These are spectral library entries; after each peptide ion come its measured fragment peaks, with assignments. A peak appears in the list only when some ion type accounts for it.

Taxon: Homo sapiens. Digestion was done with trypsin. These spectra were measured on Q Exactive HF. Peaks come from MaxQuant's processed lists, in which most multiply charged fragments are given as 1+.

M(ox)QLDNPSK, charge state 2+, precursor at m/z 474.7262
Mz 147.113; int 48.44; label y1+
Mz 212.103; int 19.91; label b2-CH4SO+
Mz 234.145; int 20.36; label y2+
Mz 276.100; int 21.55; label b2+
Mz 331.198; int 100.00; label y3+
Mz 389.183; int 16.48; label b3+
Mz 445.237; int 30.96; label y4+
Mz 560.265; int 46.55; label y5+
Mz 673.348; int 63.53; label y6+
Mz 784.379; int 48.56; label y7-NH3+
Match confidence: 0.99